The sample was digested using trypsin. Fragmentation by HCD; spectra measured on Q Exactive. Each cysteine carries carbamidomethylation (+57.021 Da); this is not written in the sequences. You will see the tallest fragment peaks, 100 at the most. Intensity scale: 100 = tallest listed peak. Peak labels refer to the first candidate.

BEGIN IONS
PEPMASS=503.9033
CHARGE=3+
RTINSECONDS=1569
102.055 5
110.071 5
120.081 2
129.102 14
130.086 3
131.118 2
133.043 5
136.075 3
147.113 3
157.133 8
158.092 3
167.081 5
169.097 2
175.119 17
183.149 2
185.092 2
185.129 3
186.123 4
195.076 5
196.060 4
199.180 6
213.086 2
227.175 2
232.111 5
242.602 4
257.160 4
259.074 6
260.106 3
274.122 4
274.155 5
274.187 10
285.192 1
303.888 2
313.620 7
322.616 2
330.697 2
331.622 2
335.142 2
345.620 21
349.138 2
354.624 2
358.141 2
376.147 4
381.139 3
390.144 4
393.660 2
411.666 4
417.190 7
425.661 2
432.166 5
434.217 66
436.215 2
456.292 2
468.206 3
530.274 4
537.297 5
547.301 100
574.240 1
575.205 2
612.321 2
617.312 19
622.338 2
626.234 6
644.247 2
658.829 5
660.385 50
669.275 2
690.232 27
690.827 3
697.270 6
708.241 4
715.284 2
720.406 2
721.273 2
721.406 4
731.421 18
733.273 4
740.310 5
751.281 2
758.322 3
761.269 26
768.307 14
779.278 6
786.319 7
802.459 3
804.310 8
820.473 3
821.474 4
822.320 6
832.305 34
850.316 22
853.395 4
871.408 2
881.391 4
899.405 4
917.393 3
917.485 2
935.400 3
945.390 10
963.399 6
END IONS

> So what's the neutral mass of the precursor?
In daltons, 1508.688, from (m/z − 1.00728) × 3.

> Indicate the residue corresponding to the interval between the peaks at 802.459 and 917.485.
Observed 115.026, residue mass 115.027, matched to aspartate (D).

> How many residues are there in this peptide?
It contains 12 residues.

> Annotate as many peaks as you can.
y1 +R at 175.119 | y2 +V at 274.187 | y3 +C at 434.217 | y4 +L at 547.301 | y4(2+) at 274.155 | y5 +L at 660.385 | y5(2+) at 330.697 | y6 +A at 731.421 | y7 +A at 802.459 | y8 +D at 917.485 | y9(2+) +R at 537.297 | y10(2+) +C at 617.312 | y11(2+) +M[Oxidation] at 690.827 | b5 at 708.241 | b5(2+) at 354.624 | b6 +A at 779.278 | b6(2+) at 390.144 | b7 +A at 850.316 | b7(2+) at 425.661 | b8 +L at 963.399 | y1-17 at 158.092 | y2-17 at 257.160 | y3-17 at 417.190 | y4-17 at 530.274 | y11-64(2+) at 658.829 | b2-64 at 213.086 | b2-18 at 259.074 | b4-18 at 575.205 | b5-64 at 644.247 | b5-18 at 690.232 | b5-18(2+) at 345.620 | b6-64 at 715.284 | b6-18 at 761.269 | b6-18(2+) at 381.139 | b7-64 at 786.319 | b7-18 at 832.305 | b8-64 at 899.405 | b8-18 at 945.390 | a1 at 102.055 | a6 at 751.281 | a7 at 822.320 | a8 at 935.400 | int. AL-28 at 157.133 | int. AL at 185.129 | int. LL-28 at 199.180 | int. LL at 227.175 | int. CV-28 at 232.111 | int. CV at 260.106 | int. LC at 274.122 | int. CRD at 432.166 | immonium C(cam) at 133.043

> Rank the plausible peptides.
EM[Oxidation]CRDAALLCVR
Certainty: very strong, 99%

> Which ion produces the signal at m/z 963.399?
m/z: 963.399 | Ion: b8 | Description: the first 8 residues (EMCRDAAL), charge 1+

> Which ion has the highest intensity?
The ion y4 accounts for m/z 547.301: the last 4 residues (LCVR), charge 1+.

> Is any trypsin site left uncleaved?
1 altogether: after R4.